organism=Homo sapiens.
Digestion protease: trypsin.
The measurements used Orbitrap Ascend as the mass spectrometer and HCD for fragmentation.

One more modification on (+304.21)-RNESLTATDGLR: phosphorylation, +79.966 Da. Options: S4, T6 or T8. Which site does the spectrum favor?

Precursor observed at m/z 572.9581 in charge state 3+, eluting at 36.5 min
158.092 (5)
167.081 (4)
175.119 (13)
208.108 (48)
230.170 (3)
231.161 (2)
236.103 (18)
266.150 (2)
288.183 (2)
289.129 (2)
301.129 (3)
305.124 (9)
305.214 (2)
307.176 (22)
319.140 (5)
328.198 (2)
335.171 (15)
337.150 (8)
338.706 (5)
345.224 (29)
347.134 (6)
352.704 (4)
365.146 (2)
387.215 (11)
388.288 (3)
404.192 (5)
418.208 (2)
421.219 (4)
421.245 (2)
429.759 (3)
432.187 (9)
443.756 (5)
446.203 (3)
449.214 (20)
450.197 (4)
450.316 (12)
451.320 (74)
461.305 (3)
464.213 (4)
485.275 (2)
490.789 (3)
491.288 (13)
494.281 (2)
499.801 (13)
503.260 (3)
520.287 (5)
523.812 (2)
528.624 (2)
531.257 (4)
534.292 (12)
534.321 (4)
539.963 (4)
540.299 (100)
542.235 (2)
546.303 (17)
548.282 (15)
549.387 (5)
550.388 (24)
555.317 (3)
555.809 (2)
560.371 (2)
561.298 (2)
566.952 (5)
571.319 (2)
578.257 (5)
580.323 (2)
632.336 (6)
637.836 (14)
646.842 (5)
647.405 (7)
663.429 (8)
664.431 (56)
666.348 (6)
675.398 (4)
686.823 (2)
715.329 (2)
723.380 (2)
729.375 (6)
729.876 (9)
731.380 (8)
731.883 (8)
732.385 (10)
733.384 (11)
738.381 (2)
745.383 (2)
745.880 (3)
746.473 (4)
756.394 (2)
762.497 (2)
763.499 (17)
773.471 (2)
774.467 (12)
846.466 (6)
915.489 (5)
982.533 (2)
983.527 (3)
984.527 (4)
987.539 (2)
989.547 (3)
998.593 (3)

S4 is the site: (+304.21)-RNES(+79.97)LTATDGLR. The ion evidence from y7 at 733.384 and y8 at 846.466 matches a modified S4 and not a modification on T6. The fragment evidence, y6 at 632.336, y7 at 733.384 and y8 at 846.466, agrees with S4 but not with T8.

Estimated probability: 0.99
Matched peaks: y1-17 158.09, y1 175.12, b1^2 231.16, b2^2 288.18, whole tag 305.21, y3-17 328.20, y3 345.22, b3^2 352.70, b4-98^2 387.22, b5-98^2 443.76, b6-98^2 494.28, parent-98^3 540.30, y5 561.30, parent-18^3 566.95, b8-98^2 580.32, y6 632.34, b9-98^2 637.84, b10-98^2 666.35, b9^2 686.82, b10^2 715.33, y7 733.38, y8 846.47, y9-98 915.49